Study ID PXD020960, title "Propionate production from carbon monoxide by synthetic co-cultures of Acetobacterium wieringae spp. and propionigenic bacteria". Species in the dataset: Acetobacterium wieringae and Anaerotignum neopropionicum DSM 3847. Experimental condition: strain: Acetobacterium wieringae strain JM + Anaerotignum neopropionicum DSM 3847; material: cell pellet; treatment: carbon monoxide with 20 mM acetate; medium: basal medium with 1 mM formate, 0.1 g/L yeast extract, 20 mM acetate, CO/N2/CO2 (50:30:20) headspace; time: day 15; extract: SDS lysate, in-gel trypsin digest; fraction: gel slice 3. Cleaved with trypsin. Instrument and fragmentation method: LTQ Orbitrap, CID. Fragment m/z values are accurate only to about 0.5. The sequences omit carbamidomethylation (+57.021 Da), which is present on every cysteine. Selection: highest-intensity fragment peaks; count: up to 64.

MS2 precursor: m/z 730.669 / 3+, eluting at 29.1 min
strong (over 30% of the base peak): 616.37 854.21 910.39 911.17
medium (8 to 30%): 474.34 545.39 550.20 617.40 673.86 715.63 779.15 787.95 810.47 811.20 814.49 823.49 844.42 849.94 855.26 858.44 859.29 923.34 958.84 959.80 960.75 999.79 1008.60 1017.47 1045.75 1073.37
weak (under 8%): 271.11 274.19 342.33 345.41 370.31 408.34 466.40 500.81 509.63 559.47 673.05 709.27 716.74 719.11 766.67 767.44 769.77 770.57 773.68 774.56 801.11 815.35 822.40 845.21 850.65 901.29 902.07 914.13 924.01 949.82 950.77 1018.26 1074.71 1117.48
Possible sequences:
  AAGHDATCSFVNDEVAAEAVR: 0.99
Molecular formula: C90H140N28O34S
Explained intensity: 39%
Backbone bonds with an ion: 9 of 20
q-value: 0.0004
From protein: D-lactate dehydrogenase (ldhA, A0A136WBX3)
Protein positions: 42-62
Measured neutral mass: 2188.985 Da
Specificity: one end was not made by the enzyme
Order not shown by the fragments: A1-V11, N12-D13
Peak assignments: y2 +VR = 274.19 | y3 +A = 345.41 | y4 +E = 474.34 | y5 +A = 545.39 | y6 +A = 616.37 | y7 +V = 715.63 | y8 +E = 844.42 | y10 +ND = 1073.37 | b11 = 1117.48 | b11^2 = 559.47 | b13^2 +ND = 673.86 | b15^2 +EV = 787.95 | b16^2 +A = 823.49 | b17^2 +A = 859.29 | b18^2 +E = 923.34 | b19^2 +A = 958.84 | b20^2 +V = 1008.60 | b15-H2O^2 = 779.15 | b16-H2O^2 = 814.49 | b17-H2O^2 = 849.94 | b20-H2O^2 = 999.79 | y6 iso1 = 617.40 | y7 iso1 = 716.74